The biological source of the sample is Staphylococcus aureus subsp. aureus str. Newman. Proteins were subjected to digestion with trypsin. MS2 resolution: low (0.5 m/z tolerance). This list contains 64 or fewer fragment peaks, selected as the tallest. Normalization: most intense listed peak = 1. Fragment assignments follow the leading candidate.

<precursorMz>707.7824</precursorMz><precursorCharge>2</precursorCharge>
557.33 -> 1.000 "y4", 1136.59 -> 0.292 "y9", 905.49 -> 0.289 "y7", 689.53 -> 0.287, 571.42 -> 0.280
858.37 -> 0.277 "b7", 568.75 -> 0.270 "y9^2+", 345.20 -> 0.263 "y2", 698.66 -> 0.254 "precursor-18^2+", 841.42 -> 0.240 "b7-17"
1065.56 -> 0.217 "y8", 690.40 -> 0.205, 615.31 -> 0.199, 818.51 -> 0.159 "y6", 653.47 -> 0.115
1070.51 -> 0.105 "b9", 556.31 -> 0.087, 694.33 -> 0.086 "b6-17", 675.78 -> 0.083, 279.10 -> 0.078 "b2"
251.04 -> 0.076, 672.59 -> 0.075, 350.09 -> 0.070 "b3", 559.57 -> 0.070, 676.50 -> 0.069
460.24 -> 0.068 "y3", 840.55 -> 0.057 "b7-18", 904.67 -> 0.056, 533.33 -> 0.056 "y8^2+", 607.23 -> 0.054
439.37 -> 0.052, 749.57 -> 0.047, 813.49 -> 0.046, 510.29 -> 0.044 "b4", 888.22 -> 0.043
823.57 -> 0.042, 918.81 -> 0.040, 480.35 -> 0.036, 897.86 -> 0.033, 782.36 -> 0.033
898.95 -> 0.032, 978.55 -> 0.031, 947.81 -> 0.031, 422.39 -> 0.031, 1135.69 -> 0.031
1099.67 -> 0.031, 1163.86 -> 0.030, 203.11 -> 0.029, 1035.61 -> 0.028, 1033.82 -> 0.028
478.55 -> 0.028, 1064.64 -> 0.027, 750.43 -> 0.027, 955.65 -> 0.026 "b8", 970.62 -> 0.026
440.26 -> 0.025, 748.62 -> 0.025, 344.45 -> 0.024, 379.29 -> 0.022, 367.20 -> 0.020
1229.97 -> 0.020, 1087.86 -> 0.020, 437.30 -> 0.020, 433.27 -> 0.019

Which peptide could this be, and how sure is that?
FMAC[+57.0215]SNFPDC[+57.0215]R[+10.0083]
Estimated confidence: 99%

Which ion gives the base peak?
That peak, m/z 557.33, is y4: the last 4 residues (PDCR), charge 1+.

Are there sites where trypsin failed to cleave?
Count: 0.

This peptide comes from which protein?
DNA topoisomerase 1 (topA, Q06AK7), residues 594 to 604 (other genes whose proteins hold it: 4).

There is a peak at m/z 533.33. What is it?
It is y8^2+ at m/z 533.33: the last 8 residues (CSNFPDCR), charge 2+.